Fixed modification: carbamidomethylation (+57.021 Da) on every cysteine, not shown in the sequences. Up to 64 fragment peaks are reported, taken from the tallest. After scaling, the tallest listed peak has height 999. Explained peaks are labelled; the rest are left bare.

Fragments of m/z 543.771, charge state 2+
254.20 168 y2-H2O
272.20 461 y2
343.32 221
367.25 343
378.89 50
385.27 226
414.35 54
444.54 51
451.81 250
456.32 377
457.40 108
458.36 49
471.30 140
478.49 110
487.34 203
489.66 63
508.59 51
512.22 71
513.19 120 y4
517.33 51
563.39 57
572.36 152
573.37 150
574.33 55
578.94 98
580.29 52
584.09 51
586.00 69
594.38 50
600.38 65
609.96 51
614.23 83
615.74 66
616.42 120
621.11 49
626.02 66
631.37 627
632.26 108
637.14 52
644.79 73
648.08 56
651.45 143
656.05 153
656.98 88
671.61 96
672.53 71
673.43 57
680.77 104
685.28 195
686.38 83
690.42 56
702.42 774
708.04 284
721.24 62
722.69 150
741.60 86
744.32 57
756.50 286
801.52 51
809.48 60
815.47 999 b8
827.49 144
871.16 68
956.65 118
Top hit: DGCLGALQPR, 60%; else DGCLGAQLPR, 25%
These differ by one swap of neighbours.

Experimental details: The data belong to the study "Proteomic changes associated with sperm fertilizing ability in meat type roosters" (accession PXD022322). The sample analysed here came from Gallus gallus. Recorded for this sample: material: spermatozoa. Proteins were cut into peptides with trypsin. Source instrument: LTQ Orbitrap Velos. Fragment masses are of low resolution, good to about 0.5 m/z.